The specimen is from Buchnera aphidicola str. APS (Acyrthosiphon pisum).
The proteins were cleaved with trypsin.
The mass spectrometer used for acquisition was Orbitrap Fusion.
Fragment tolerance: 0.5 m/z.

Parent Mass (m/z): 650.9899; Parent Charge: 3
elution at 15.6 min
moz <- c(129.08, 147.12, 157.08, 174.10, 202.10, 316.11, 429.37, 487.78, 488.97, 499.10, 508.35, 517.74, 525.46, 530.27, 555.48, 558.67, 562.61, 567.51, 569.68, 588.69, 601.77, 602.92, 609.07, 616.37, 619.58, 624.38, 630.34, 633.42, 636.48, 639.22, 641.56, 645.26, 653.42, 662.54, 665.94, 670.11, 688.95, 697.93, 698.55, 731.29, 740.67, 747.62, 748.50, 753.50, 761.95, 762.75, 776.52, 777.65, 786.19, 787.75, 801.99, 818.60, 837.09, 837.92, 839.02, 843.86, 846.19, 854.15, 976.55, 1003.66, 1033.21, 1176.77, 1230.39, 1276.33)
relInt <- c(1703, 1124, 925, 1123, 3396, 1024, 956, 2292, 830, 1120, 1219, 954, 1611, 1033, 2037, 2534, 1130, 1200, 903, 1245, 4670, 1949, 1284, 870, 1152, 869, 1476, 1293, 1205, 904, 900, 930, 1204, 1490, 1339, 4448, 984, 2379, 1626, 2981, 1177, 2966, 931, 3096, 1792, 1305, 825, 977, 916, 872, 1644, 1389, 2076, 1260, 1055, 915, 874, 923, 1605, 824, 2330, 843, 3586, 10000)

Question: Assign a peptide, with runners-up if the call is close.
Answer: NSNLQAM(+15.99)TVNDKNSTGIK (confidence 99%)

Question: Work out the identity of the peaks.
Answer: 129.08: y1-H2O, 147.12: y1, 174.10: a2, 202.10: b2, 316.11: b3, 429.37: b4, 619.58: y6, 645.26: p-H2O^3, 662.54: y12^2, 697.93: y13^2, 747.62: y7, 748.50: y7 iso1, 761.95: y14^2, 818.60: y15^2, 976.55: y9, 1176.77: y11